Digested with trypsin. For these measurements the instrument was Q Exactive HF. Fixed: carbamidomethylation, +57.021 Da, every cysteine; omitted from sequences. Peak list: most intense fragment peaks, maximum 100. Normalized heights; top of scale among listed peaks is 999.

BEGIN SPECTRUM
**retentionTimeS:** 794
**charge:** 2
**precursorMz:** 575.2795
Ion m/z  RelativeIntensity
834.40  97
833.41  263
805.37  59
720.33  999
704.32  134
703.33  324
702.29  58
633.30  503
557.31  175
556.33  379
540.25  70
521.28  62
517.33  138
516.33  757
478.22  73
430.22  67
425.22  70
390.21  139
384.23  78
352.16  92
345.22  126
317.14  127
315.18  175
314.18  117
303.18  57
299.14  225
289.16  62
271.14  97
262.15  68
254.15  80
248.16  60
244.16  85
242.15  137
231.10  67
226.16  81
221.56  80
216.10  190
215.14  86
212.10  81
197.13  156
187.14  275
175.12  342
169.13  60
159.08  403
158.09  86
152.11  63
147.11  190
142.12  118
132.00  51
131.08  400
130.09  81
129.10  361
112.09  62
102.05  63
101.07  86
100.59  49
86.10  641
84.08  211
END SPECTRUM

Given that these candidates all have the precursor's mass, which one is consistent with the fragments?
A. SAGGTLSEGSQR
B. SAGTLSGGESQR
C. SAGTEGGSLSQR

B

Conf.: confident, 99%
Marked peaks: y7 720.33; Imm-L/I 86.10; y6 633.30; b2 159.08; a2 131.08; y1 175.12; internal-TL-28 187.14; y8 833.41; b4-18 299.14; b3 216.10; internal-TL-18 197.13; y3 390.21; b4 317.14; internal-TL 215.14; Imm-Q 101.07; y1-17 158.09; Imm-E 102.05; y2 303.18